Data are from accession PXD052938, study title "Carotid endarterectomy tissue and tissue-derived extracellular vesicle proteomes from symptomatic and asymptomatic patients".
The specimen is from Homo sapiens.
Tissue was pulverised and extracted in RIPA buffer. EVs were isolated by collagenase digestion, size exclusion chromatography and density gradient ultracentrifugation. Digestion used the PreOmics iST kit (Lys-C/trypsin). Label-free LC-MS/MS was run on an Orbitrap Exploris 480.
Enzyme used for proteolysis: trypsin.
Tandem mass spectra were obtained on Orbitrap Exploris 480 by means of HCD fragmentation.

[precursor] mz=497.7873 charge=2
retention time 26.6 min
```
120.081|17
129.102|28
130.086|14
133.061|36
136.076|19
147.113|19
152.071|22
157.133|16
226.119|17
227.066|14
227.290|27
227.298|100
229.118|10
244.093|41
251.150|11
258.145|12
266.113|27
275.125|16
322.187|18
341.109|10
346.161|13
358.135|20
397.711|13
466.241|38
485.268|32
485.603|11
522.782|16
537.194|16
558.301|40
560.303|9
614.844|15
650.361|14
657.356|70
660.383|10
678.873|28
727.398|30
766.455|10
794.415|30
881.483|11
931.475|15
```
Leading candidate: IDIQHLAGK
Estimated probability: 60%
Next best: another sequence or form (prob. 40%)
What each peak is: y1-18 (129.10); y1-17 (130.09); y1 (147.11); b2 (229.12); y3-17 (258.15); y7 (766.46); y8 (881.48)